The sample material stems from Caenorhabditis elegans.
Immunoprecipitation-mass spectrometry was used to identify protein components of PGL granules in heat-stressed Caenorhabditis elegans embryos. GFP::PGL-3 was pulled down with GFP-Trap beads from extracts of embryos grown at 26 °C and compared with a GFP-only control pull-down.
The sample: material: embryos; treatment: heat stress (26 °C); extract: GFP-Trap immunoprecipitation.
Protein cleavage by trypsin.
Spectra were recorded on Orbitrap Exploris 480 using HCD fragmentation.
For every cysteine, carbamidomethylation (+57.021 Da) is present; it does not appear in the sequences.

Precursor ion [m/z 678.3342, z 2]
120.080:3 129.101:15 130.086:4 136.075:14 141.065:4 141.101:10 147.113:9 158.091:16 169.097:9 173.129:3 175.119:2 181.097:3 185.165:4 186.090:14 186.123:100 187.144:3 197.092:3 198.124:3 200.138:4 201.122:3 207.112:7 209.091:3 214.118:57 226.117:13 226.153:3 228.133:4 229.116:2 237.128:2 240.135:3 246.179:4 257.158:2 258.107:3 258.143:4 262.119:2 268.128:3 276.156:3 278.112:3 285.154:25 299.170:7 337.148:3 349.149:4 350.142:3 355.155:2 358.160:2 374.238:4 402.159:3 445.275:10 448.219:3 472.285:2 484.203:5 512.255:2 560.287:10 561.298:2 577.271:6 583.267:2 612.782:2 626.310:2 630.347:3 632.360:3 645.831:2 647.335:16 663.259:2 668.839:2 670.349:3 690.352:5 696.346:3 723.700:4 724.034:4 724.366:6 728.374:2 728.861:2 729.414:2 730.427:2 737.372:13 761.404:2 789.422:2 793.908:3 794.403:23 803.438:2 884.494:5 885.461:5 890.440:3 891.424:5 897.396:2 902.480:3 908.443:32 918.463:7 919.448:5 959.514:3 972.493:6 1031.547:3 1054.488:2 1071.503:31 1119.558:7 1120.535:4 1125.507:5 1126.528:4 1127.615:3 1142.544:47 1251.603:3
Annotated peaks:
Imm-F	120.080
y1-H2O	129.101
y1-NH3	130.086
Imm-Y	136.075
y1	147.113
a2	186.123
b2-NH3	197.092
internal QV-CO	200.138
b2	214.118
internal QV	228.133
y2	246.179
a3	257.158
internal NF	262.119
b3-NH3	268.128
internal YN	278.112
b3	285.154
internal AQV	299.170
internal AYN	349.149
y3	374.238
internal SDAQ	402.159
y4	445.275
b4	448.219
y6	647.335
y7	794.403
y8-H2O	890.440
y8-NH3	891.424
y8	908.443
y9-NH3	1054.488
y9	1071.503
y10-NH3	1125.507
y10	1142.544
Proposed peptide: NVAYNFSDAQVK (almost certain)
Modified residues: none
Theoretical neutral mass: 1354.6517 Da
Precursor error: +1.6 ppm
Explained intensity: 61%
Cleavages seen: 9 of 11
Protein match: ENTH domain-containing protein (epn-1, Q9BI71)
Location: 12-23
Order taken from the database: N1-V2, S7-D8